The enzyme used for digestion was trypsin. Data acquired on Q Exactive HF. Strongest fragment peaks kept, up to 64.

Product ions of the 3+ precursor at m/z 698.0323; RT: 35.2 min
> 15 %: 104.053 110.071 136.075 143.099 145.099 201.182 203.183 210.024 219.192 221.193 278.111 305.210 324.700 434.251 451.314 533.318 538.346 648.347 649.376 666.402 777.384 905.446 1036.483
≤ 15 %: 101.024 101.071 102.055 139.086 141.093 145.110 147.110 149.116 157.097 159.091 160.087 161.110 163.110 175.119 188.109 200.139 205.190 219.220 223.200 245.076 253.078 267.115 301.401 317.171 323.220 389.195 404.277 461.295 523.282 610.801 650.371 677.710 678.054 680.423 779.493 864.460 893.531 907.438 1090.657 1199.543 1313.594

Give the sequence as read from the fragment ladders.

The precursor at m/z 698.0323 with charge 3+ has a neutral mass of 2091.075 Da.

y ladder from the C-terminus, baseline water + proton = 19.018:
y1 451.314: +432.296 = K(+304.21)
y2 538.346: +87.032 = S
y3 666.402: +128.056 = Q
y4 779.493: +113.091 = L/I
y5 893.531: +114.038 = N
Interval from the last y ion to the full peptide (MH+): 1198.55 = residues left unassigned

From a start of one proton (1.007), the b ions read from the N-terminal end:
b1 434.251: +433.244 = E with the terminal +304.21
b2 533.318: +99.067 = V
b3 648.347: +115.029 = D
b4 777.384: +129.037 = E
b5 905.446: +128.062 = Q
b6 1036.483: +131.037 = M
b7 1199.543: +163.060 = Y
b8 1313.594: +114.051 = N

Answer: the peptide is [+304.2054]-EVDEQMYNIQSK[+304.2054], with calculated mass 2091.077 Da. The ladders do not distinguish L from I.

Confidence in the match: 99%
Marked peaks: y1 +K[+304.2054] = 451.314, y2 +S = 538.346, y3 +Q = 666.402, y4 +I = 779.493, y5 +N = 893.531, b1 +[+304.2054]-E = 434.251, b2 +V = 533.318, b3 +D = 648.347, b4 +E = 777.384, b5 +Q = 905.446, b6 +M = 1036.483, b7 +Y = 1199.543, b8 +N = 1313.594, y3-NH3 = 649.376, y3-H2O^2 = 324.700, internal DE = 245.076, internal YN = 278.111, Q immonium = 101.071, E immonium = 102.055, M immonium = 104.053, Y immonium = 136.075, intact tag = 305.210